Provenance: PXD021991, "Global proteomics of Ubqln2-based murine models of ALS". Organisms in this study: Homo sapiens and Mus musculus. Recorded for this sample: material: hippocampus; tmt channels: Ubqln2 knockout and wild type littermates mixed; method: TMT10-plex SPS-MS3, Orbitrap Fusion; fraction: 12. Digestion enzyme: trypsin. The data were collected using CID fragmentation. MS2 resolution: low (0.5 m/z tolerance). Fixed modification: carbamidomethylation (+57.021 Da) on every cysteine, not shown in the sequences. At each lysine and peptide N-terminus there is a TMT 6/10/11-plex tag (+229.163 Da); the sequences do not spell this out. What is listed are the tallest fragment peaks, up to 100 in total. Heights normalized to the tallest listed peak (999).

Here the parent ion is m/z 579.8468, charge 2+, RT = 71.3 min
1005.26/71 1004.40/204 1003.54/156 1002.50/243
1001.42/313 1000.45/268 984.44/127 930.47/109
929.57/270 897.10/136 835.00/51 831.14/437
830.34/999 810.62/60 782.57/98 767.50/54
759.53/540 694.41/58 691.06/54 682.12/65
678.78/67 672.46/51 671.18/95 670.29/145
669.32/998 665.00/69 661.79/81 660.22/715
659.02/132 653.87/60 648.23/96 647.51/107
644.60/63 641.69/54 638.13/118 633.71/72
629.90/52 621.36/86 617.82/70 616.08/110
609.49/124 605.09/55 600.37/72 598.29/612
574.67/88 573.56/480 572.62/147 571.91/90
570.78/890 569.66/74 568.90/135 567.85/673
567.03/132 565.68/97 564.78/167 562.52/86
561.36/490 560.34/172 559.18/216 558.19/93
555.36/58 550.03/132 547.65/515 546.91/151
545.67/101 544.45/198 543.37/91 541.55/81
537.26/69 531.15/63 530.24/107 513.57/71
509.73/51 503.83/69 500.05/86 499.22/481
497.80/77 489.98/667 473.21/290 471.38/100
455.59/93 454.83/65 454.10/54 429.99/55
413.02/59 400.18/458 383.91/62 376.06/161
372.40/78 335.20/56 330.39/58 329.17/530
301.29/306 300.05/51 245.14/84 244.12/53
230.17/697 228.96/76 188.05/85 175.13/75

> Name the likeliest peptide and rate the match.
VAVVAPMSR
Conf.: secure, 99%

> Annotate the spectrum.
y8	830.34
b5	669.32
parent-18^2	570.78
y6	660.22
y4	489.98
b4	598.29
b1	329.17
y5	561.36
b3	499.22
b2	400.18
y3-17	376.06
b5+i	670.29
b8	984.44
y5+i	562.52
b3+i	500.05
y1	175.13
y2-18	244.12

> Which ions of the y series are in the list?
y1, y4, y5, y6 and y8.